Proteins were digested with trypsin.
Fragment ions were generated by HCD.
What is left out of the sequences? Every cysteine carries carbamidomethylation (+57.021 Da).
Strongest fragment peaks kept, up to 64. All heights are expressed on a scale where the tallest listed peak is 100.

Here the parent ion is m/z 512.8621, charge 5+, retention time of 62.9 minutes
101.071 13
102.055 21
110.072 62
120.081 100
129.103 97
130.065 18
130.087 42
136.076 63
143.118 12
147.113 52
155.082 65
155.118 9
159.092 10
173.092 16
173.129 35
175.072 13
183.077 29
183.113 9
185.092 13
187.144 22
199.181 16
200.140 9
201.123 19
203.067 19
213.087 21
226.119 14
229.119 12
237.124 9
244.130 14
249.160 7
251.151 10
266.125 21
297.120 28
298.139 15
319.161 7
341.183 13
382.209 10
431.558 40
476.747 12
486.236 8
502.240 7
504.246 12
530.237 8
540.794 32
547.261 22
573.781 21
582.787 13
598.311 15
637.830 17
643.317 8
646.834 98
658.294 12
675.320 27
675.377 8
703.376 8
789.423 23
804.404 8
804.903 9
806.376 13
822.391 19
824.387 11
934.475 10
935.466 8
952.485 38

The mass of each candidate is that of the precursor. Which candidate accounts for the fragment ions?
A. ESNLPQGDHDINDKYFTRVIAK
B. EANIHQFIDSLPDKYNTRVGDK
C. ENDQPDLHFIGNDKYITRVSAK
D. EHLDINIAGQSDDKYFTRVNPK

B; EANIHQFIDSLPDKYNTRVGDK. Count of matched b and y ions: 1 for A, 14 for B, 1 for C and 1 for D.

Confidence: almost certain, 99%
Peak labels: {"y1": 147.113, "y3": 319.161, "y6": 675.377, "y7": 789.423, "y8": 952.485, "y8²⁺": 476.747, "y9²⁺": 540.794, "y10²⁺": 598.311, "y11²⁺": 646.834, "y11³⁺": 431.558, "y12²⁺": 703.376, "y14²⁺": 804.404, "y16²⁺": 934.475, "b14²⁺": 804.903, "y1-H2O": 129.103, "y1-NH3": 130.087, "y2-H2O": 244.130, "y11-H2O²⁺": 637.830, "b2-H2O": 183.077, "b3-H2O": 297.120, "b5-H2O": 547.261, "b6-H2O": 675.320, "b7-H2O": 822.391, "b8-H2O": 935.466, "a1": 102.055, "a2": 173.092, "internal SL-CO": 173.129, "internal DS-CO": 175.072, "internal SL-H2O": 183.113, "internal PD-CO": 185.092, "internal SL": 201.123, "internal DS": 203.067, "internal PD": 213.087, "internal ID": 229.119, "internal IH": 251.151, "internal HQ": 266.125, "internal PDK": 341.183, "internal QFID": 504.246, "immonium Q": 101.071, "immonium H": 110.072, "immonium F": 120.081, "immonium Y": 136.076}